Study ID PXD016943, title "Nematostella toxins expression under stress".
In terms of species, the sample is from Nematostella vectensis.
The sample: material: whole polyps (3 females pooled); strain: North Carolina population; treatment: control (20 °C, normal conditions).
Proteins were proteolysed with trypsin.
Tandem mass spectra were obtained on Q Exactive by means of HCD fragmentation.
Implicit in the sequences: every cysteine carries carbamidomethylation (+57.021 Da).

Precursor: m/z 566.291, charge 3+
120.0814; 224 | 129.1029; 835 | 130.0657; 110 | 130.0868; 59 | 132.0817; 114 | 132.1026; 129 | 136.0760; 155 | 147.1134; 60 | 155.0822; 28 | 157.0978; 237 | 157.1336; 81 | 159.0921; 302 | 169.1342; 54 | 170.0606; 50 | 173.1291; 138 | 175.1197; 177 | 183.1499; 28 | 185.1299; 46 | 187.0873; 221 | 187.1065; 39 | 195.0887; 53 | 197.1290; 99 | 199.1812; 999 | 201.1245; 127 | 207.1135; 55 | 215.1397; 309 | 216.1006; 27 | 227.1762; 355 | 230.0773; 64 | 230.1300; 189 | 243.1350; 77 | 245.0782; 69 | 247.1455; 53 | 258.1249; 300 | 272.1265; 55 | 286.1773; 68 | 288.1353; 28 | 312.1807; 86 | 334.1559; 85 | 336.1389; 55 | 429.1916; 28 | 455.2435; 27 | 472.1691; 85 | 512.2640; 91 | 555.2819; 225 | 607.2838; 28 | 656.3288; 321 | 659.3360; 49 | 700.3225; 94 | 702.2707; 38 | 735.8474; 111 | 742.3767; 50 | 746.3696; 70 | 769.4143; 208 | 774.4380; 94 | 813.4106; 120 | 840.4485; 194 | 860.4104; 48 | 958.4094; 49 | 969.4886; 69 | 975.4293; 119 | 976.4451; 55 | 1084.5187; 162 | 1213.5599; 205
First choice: LIAWEDEALTGWHR
ID confidence: confident
Runners-up: none close
Intensity explained: 53%; Bonds covered: 11 of 13; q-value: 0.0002; From protein: F5/8 type C domain-containing protein (NEMVEDRAFT_v1g240756, A7RUB8); Taxon: Nematostella vectensis; Observed mass: 1695.851 Da; Residues whose order the peaks leave open: G11-W12
Ions assigned:
| m/z | ion |
|---|---|
| 199.18 | a2 |
| 227.18 | b2 |
| 656.33 | y5 |
| 215.14 | internal LT |
| 159.09 | Imm-W |
| 258.12 | internal AW |
| 555.28 | y4 |
| 769.41 | y6 |
| 1213.56 | y10 |
| 840.45 | y7 |
| 230.13 | internal AW-CO |
| 175.12 | y1 |
| 1084.52 | y9 |
| 735.85 | y12^2+ |
| 197.13 | internal LT-H2O |
| 700.32 | y11^2+ |
| 312.18 | y2 |
| 157.13 | internal IA-CO |
| 245.08 | internal ED |
| 969.49 | y8 |
| 286.18 | internal ALT |
| 185.13 | internal IA |
| 607.28 | y10^2+ |